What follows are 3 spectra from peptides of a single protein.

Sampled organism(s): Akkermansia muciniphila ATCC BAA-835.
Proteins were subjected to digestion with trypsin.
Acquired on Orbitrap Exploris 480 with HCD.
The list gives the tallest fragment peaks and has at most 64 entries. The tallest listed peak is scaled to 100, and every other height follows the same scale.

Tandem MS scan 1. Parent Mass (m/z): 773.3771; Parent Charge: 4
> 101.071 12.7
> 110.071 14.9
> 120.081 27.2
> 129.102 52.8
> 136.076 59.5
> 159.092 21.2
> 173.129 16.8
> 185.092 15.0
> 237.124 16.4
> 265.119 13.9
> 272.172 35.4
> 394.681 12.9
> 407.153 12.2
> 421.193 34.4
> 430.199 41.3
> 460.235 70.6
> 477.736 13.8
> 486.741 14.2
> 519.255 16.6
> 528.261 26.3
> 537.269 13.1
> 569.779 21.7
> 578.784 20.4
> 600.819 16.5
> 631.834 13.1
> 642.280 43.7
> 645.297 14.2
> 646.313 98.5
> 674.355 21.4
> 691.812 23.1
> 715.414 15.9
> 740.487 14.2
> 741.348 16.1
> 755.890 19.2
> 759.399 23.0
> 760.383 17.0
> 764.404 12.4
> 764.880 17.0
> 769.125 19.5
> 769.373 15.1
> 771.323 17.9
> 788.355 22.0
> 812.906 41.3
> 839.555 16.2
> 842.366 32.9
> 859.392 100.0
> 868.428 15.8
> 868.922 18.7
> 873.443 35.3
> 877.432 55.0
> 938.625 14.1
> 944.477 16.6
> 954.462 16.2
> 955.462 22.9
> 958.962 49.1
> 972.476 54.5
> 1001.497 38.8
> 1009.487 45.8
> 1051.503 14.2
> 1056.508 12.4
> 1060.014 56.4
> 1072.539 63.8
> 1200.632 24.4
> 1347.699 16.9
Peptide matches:
1. QTGRSEEAITTYENYFKAQNLWGMPR: firm
Peaks accounted for: 101.071: a1 | 120.081: imm F | 136.076: imm Y | 159.092: imm W | 237.124: internal TY-CO | 265.119: internal TY | 272.172: y2 | 394.681: b7++ | 421.193: b8-H2O++ | 430.199: b8++ | 460.235: y4 | 477.736: b9-H2O++ | 486.741: b9++ | 528.261: b10-H2O++ | 537.269: b10++ | 578.784: b11-H2O++ | 600.819: y10++ | 642.280: b6-NH3 | 646.313: y5 | 674.355: y11++ | 755.890: y12++ | 759.399: y6 | 769.125: prec-NH3++++ | 769.373: prec-NH3++++ M+1 | 771.323: b7-NH3 | 788.355: b7 | 812.906: y13++ | 842.366: b8-NH3 | 859.392: b8 | 868.428: y14-H2O++ | 868.922: y14-NH3++ | 873.443: y7 | 877.432: y14++ | 944.477: a9 | 954.462: y24+++ | 958.962: y15++ | 972.476: b9 | 1001.497: y8 | 1009.487: y16++ | 1051.503: y17-NH3++ | 1060.014: y17++ | 1072.539: y9 | 1200.632: y10 | 1347.699: y11

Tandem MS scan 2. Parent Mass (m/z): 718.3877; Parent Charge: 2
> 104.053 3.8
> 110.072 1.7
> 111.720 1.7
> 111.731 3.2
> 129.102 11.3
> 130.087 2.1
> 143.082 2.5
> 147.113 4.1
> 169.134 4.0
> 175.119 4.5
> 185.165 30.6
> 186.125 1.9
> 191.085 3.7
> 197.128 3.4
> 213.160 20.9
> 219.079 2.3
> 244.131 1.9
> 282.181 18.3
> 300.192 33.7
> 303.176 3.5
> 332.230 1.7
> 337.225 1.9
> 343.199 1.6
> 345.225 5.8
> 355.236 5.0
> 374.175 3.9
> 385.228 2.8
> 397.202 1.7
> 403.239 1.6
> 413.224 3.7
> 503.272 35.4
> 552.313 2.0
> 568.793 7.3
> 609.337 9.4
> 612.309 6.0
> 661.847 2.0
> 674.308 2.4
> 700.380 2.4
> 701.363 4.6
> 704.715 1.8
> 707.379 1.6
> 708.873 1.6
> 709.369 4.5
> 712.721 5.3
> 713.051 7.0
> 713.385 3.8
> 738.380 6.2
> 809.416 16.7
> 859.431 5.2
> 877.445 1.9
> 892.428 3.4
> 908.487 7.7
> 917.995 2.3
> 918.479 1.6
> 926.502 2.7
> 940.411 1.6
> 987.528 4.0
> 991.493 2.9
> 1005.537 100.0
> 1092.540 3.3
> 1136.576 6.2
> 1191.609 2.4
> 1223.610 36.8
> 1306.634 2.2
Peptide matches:
1. LVSMPVAEGGYGKK: firm
Peaks accounted for: 104.053: imm M | 129.102: y1-H2O | 130.087: y1-NH3 | 147.113: y1 | 169.134: internal PV-CO | 185.165: a2 | 186.125: internal GK | 191.085: internal SM-CO | 197.128: internal PV | 213.160: b2 | 219.079: internal SM | 282.181: b3-H2O | 300.192: b3 | 332.230: y3 | 413.224: b4-H2O | 503.272: y10++ | 552.313: y5 | 568.793: y11++ | 609.337: y6 | 612.309: y12++ | 661.847: y13++ | 738.380: y7 | 809.416: y8 | 908.487: y9 | 987.528: y10-H2O | 1005.537: y10 | 1136.576: y11 | 1223.610: y12

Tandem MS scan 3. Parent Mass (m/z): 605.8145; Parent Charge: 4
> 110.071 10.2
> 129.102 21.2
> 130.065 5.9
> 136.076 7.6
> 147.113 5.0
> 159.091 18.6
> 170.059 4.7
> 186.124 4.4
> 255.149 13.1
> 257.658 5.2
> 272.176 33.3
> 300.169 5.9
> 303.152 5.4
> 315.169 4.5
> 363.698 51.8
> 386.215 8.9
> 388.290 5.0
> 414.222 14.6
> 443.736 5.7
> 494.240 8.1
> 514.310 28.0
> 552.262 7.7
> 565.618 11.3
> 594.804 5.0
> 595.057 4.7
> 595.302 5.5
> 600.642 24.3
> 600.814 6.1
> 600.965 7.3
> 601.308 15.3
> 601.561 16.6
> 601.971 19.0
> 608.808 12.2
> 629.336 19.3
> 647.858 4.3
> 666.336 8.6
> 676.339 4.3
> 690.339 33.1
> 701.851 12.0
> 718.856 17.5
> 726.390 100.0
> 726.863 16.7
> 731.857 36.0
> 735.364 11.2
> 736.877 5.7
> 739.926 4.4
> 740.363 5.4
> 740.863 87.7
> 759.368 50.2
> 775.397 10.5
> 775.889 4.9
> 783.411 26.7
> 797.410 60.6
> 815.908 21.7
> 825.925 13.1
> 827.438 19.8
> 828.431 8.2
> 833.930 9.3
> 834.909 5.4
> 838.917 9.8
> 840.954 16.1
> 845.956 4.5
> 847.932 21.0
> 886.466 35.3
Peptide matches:
1. SRNPEAYRELYTITPDKNPR: firm
Peaks accounted for: 136.076: imm Y | 257.658: y4++ | 315.169: y5++ | 363.698: y6++ | 386.215: y3 | 414.222: y7++ | 494.240: b12+++ | 514.310: y4 | 552.262: b9++ | 565.618: b14+++ | 601.308: prec-H2O++++ | 601.561: prec-NH3++++ | 608.808: b10++ | 629.336: y5 | 690.339: b11++ | 726.390: y6 | 731.857: b12-H2O++ | 740.863: b12++ | 797.410: b13++ | 827.438: y7 | 838.917: b14-H2O++ | 847.932: b14++

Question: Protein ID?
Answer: Aconitate hydratase (Amuc_0904, B2UQK1).

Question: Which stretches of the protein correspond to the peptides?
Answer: QTGRSEEAITTYENYFKAQNLWGMPR (323-348), LVSMPVAEGGYGKK (391-404), SRNPEAYRELYTITPDKNPR (611-630).

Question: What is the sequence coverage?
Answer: Coverage: 60 of 917 residues, 7%.